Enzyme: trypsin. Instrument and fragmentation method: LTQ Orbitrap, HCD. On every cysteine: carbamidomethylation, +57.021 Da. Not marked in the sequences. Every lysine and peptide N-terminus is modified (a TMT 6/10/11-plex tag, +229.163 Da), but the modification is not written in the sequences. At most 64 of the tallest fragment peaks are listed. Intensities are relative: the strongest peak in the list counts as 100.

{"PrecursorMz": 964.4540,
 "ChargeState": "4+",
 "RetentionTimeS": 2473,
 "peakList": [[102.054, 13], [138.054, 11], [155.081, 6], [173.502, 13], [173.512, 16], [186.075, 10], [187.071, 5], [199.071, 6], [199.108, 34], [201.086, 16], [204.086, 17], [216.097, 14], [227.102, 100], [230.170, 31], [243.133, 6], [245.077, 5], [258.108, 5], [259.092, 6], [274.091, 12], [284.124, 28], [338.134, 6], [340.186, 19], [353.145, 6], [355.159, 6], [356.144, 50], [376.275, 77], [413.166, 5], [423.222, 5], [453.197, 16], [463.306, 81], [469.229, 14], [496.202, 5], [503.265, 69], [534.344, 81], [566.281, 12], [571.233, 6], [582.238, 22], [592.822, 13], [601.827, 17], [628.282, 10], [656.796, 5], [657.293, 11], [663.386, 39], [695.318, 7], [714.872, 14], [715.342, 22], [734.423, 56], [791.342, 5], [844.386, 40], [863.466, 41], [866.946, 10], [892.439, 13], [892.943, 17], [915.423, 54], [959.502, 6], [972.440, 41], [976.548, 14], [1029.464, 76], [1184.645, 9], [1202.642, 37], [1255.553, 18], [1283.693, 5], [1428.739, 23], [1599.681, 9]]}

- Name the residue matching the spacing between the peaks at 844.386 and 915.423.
  The observed gap, 71.037, agrees with the residue mass of alanine (A), 71.037.

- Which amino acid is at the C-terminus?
  Lysine (K).

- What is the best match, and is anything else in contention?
  1. ASDPDEAGGPEGSEAVQSGTPEEPEPELEAEASK	almost certain, 99%

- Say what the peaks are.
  {"102.05": "Imm-E", "155.08": "internal GP", "187.07": "internal EG", "199.11": "internal TP", "201.09": "internal EA", "216.10": "internal QS", "227.10": "internal PE", "230.17": "cleaved tag", "243.13": "internal EL", "245.08": "internal DE", "258.11": "internal EAG", "259.09": "internal EE", "284.12": "internal GPE", "338.13": "internal PEE-H2O", "340.19": "internal PEL", "356.14": "internal PEE", "376.28": "y1", "413.17": "internal PDEA", "453.20": "internal PEEP", "463.31": "y2", "469.23": "internal EPEL", "503.27": "b3", "534.34": "y3", "566.28": "internal PEPEL", "571.23": "internal PEGSEA", "582.24": "internal PEEPE", "592.82": "y9-H2O²⁺", "601.83": "y9²⁺", "663.39": "y4", "695.32": "internal PEPELE", "714.87": "y11²⁺", "715.34": "b5", "734.42": "y5", "844.39": "b6", "863.47": "y6", "892.44": "y14²⁺", "892.94": "y14²⁺+i", "915.42": "b7", "972.44": "b8", "976.55": "y7", "1029.46": "b9", "1202.64": "y9", "1255.55": "b11", "1428.74": "y11", "1599.68": "b15"}

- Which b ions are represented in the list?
  b3, b5, b6, b7, b8, b9, b11 and b15.

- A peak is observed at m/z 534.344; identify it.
  The peak at m/z 534.344 comes from y3, that is, the last 3 residues (ASK), charge 1+.

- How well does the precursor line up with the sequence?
  Referenced to the computed m/z of 964.4550, the error is -1.0 ppm.

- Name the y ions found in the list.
  y1, y2, y3, y4, y5, y6, y7, y9, y11 and y14.